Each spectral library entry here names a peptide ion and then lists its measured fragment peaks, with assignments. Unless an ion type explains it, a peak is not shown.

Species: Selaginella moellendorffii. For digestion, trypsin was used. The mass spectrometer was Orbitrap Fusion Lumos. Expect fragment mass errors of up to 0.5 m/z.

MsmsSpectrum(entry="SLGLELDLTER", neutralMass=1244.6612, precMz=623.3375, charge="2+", data=[(201.3, 5, "b2"), (258.2, 12, "b3"), (304.3, 4, "y2"), (343.4, 11, "a4"), (353.3, 3, "b4-H2O"), (371.3, 12, "b4"), (405.4, 15, "y3"), (482.4, 15, "b5-H2O"), (500.5, 17, "b5"), (518.5, 14, "y4"), (519.5, 3, "y4 iso1"), (523.6, 13, "y9 2+"), (595.5, 10, "b6-H2O"), (613.6, 17, "b6"), (614.6, 39, "precursor-H2O 2+"), (633.5, 43, "y5"), (634.5, 12, "y5 iso1"), (710.5, 4, "b7-H2O"), (728.6, 11, "b7"), (746.6, 70, "y6"), (747.6, 19, "y6 iso1"), (823.7, 5, "b8-H2O"), (841.7, 12, "b8"), (842.7, 4, "b8 iso1"), (857.7, 3, "y7-H2O"), (875.6, 100, "y7"), (876.6, 36, "y7 iso1"), (924.7, 3, "b9-H2O"), (942.7, 4, "b9"), (988.8, 11, "y8"), (989.7, 3, "y8 iso1"), (1045.8, 83, "y9"), (1046.8, 31, "y9 iso1")])
Confidence: secure, 99%